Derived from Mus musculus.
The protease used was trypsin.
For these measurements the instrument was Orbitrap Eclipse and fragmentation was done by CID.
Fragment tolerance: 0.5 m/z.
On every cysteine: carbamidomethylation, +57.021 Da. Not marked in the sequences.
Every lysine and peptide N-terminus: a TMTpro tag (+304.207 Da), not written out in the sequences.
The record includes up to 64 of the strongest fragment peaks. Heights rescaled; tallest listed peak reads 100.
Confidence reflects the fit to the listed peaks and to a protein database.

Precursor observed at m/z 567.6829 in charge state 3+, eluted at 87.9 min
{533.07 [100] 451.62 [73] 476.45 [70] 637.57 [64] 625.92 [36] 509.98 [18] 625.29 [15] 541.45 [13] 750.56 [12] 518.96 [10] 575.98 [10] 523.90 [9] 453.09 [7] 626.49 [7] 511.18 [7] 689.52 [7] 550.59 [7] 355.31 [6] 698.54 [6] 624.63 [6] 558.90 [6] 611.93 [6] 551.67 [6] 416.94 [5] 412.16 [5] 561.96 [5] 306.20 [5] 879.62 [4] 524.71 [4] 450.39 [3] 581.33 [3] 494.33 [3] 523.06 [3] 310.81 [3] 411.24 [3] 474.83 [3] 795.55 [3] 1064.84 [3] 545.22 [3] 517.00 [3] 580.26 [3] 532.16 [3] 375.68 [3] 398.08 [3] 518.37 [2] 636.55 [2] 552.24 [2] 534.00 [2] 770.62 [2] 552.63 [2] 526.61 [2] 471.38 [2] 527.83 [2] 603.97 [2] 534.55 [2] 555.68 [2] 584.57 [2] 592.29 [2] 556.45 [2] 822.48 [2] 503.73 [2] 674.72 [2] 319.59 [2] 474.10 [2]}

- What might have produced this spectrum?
  * HVPALELWK (firm, 99%)

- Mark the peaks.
  451.62	y1
476.45	b6++
541.45	b2
625.92	b8++
637.57	y2
750.56	y3
879.62	y4
1064.84	b7

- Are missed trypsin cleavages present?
  None were missed.

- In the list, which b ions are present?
  b2, b6, b7 and b8.